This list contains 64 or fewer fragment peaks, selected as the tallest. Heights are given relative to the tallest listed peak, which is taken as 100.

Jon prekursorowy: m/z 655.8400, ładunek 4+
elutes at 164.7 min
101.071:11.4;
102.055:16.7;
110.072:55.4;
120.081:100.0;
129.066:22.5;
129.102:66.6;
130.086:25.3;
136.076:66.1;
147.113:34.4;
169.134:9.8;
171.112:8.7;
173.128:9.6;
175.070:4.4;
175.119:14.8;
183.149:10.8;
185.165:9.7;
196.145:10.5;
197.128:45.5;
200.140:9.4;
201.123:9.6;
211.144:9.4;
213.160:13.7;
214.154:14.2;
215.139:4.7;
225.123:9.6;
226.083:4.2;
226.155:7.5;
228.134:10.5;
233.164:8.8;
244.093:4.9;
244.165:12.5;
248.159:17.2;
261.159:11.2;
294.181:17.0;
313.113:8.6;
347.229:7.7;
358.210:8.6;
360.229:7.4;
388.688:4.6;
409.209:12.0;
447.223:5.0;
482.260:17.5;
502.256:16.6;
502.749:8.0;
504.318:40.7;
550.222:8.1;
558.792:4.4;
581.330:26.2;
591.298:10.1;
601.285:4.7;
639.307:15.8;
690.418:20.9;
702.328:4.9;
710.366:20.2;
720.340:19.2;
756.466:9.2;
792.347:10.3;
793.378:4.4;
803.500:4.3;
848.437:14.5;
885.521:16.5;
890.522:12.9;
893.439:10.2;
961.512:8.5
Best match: QIDSVNHINLFFTELKEEDVTK isolated at M+1
Confidence in the match: high
Modifications: none
Elemental formula: C117H183N29O39
Calculated mass: 2618.3228 Da
Explained intensity: 44%
Organism: Homo sapiens
Precursor neutral mass: 2619.331 Da (M+1 peak)
Matched peaks:
101.07: a1
102.06: E immonium
110.07: H immonium
120.08: F immonium
129.10: y1-H2O
130.09: y1-NH3
147.11: y1
214.15: a2
225.12: b2-NH3
248.16: y2
347.23: y3
388.69: b7-H2O++
502.26: b9-H2O++
502.75: b9-NH3++
558.79: b10-H2O++
591.30: y5
639.31: b6-H2O
702.33: y6-H2O
720.34: y6
848.44: y7
961.51: y8

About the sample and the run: The sample originates from Homo sapiens. Breast tumor biopsy proteomes were interpreted against reference proteome profiles of primary mammary fibroblasts (quiescent, TGFβ- or IL-1β-treated) and of a breast carcinoma cell line. This dataset holds the reference profile of untreated ZR-75-1 breast cancer cells, cytoplasmic fraction, analysed by label-free shotgun proteomics. Sample conditions: strain: ZR-75-1; material: cultured breast cancer cells; health: breast carcinoma cell line; method: label-free LC-MS/MS, Q Exactive. Digestion enzyme: trypsin. Ions fragmented via HCD.